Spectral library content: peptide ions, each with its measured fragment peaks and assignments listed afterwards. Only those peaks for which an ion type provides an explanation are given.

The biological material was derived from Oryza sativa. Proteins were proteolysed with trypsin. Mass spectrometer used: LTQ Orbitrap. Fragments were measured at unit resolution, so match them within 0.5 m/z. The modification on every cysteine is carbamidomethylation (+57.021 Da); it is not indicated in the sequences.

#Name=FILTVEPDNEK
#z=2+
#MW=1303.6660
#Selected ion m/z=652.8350
m/z,Int.,Ion
233.2,8,a(2)
261.1,13,b(2)
276.1,1,y(2)
374.2,7,b(3)
475.2,9,b(4)
513.9,5,y(9)-H2O^2
522.7,14,y(9)^2
546.3,4,a(5)
556.3,29,b(5)-H2O
574.3,21,b(5)
602.3,47,y(5)
643.8,36,p-H2O^2
685.3,17,b(6)-H2O
703.2,18,b(6)
731.4,100,y(6)
830.3,43,y(7)
931.4,48,y(8)
1029.5,3,b(9)
1044.4,62,y(9)
Conf.: 0.99